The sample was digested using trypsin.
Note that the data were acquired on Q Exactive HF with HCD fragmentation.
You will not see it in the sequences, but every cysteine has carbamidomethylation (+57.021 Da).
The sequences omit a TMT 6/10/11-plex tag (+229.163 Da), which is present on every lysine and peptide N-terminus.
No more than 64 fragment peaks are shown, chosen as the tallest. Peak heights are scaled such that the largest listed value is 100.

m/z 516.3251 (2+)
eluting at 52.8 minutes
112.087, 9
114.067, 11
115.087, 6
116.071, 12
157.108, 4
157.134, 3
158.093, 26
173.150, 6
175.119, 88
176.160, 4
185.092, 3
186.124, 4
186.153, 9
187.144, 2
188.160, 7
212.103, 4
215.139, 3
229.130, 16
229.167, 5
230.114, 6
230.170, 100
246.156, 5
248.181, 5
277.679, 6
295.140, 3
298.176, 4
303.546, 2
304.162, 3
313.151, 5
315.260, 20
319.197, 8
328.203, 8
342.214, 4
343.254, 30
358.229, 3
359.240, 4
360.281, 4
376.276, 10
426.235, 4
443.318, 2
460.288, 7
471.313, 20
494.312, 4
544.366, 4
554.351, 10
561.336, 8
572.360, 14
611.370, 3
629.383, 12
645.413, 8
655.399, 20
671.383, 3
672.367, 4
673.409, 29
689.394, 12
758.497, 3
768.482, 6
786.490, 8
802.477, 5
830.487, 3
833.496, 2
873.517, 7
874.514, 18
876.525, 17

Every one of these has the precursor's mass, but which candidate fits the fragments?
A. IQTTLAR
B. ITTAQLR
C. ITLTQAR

Choice A, IQTTLAR.

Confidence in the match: 0.99
Peak labels: y1 = 175.119, y2 = 246.156, y3 = 359.240, y4 = 460.288, y5 = 561.336, y6 = 689.394, b1 = 343.254, b2 = 471.313, b3 = 572.360, b4 = 673.409, b5 = 786.490, y1-H2O = 157.108, y1-NH3 = 158.093, y2-NH3 = 229.130, y3-NH3 = 342.214, y6-H2O = 671.383, y6-NH3 = 672.367, b3-H2O = 554.351, b4-H2O = 655.399, b5-H2O = 768.482, a1 = 315.260, a2 = 443.318, a3 = 544.366, a4 = 645.413, a5 = 758.497, int. TL-CO = 187.144, int. QT-H2O = 212.103, int. TL = 215.139, int. QT = 230.114, imm R-NH3 = 112.087, whole tag = 230.170